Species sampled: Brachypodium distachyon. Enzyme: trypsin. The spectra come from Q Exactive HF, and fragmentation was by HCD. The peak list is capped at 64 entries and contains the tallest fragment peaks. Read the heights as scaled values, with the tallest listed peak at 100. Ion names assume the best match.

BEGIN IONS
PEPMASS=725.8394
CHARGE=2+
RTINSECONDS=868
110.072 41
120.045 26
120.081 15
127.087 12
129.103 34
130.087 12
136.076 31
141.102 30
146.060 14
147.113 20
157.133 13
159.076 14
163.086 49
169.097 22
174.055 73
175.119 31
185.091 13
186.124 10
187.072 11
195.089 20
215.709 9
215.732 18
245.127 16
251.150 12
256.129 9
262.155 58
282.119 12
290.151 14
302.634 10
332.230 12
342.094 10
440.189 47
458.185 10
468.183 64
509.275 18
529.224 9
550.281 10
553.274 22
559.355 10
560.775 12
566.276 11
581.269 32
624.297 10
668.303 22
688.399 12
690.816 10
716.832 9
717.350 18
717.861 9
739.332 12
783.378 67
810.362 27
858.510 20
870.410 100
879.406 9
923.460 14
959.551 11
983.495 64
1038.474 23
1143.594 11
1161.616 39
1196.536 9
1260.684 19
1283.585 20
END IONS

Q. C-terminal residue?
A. R, arginine.

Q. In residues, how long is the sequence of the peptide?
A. A total of 13 residues.

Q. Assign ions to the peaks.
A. 175.119 is y1, 262.155 is y2, 783.378 is y6, 870.410 is y7, 983.495 is y8, 560.775 is y9(2+), 187.072 is b2, 468.183 is b5, 581.269 is b6, 668.303 is b7, 245.127 is y2-NH3, 624.297 is y11-NH3(2+), 159.076 is a2, 440.189 is a5, 553.274 is a6, 716.832 is parent-H2O(2+), 185.091 is int. SP, 195.089 is int. GH, 251.150 is int. HL, 282.119 is int. SGH, 110.072 is imm(H), 120.081 is imm(F), 136.076 is imm(Y)

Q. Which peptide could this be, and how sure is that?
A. DASGHLSPYNFSR (secure, 99%)

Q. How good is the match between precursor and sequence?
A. The theoretical m/z is 725.8391, which gives an error of +0.4 ppm.